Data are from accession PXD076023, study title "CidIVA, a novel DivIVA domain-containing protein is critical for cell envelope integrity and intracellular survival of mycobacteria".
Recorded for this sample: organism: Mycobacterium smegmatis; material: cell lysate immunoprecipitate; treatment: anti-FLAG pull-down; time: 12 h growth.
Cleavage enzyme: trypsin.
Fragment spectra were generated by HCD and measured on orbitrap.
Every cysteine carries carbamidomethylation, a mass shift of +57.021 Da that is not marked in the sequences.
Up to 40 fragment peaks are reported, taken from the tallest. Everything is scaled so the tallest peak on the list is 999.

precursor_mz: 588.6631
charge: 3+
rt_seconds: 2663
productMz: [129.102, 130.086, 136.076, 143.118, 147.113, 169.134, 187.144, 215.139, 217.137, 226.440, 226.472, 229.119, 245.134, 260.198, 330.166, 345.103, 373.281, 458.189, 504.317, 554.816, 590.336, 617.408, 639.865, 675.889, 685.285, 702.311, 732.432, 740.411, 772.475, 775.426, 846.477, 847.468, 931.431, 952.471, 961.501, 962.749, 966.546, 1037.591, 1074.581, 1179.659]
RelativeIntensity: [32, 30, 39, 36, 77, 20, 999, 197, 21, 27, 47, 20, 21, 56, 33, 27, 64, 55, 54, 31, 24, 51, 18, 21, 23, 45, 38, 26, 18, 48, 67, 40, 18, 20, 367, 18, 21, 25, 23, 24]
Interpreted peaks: 772.475 y7, 966.546 y9, 1037.591 y10, 554.816 y11(2+), 1179.659 y12, 590.336 y12(2+), 639.865 y13(2+), 775.426 y16(2+), 215.139 b2, 187.144 a2
Top candidate: TLAEAVAAAGHNLVVTAR, fairly confident, 90%
Theoretical neutral mass: 1762.9690 Da | Error: -0.9 ppm | Matched intensity: 50% | Bonds covered: 7 of 17 | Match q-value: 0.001 | Neutral mass: 1762.967 Da
Looks chimeric with: TLDNDIMLIK/2 at m/z 588.32, with 147.113 y1, 260.198 y2, 330.166 b3, 373.281 y3, 617.408 y5, 732.432 y6, 846.477 y7, 961.501 y8, 1074.581 y9